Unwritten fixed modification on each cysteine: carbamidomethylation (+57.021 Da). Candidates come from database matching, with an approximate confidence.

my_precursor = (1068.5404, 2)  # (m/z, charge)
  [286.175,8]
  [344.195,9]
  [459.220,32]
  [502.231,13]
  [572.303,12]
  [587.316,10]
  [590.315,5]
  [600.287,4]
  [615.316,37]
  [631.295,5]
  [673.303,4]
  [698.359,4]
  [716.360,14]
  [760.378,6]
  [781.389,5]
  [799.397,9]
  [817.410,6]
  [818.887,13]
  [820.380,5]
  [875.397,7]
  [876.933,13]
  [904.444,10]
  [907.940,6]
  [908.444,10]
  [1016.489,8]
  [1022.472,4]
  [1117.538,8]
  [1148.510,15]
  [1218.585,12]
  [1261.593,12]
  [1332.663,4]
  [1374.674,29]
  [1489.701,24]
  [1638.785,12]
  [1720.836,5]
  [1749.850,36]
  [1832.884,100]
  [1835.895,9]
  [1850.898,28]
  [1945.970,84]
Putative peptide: LMEQITTSDELIDFLTLPG, probability 99%
Modified residues: none
Theoretical neutral mass: 2135.0708 Da
Share of listed intensity explained: 69%
Cleavages seen: 11 of 18
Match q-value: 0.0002
Protein match: Malate synthase A (aceB, P08997)
Species: Escherichia coli
Peptide ends: one end was not made by the enzyme
Order not fixed by the main ion series: L1-Q4, D9-E10, F14-L15, L17-G19
Fragment assignments: 286.175 [y3], 502.231 [b4], 615.316 [b5], 716.360 [b6], 817.410 [b7], 904.444 [b8], 1148.510 [b10], 1261.593 [b11], 1374.674 [b12], 1489.701 [b13], 1749.850 [b15], 1850.898 [b16], 698.359 [b6-H2O], 799.397 [b7-H2O], 1832.884 [b16-H2O], 1945.970 [b17-H2O], 587.316 [a5]

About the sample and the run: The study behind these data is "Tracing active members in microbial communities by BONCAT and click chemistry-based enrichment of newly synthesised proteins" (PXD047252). The study's record names Saccharomyces cerevisiae and Escherichia coli str. K-12 substr. W3110. Recorded for this sample: extract: newly synthesised protein eluate (amino acid-blocked streptavidin beads). Proteins were subjected to digestion with trypsin. Spectra from Bruker Daltonics timsTOF series.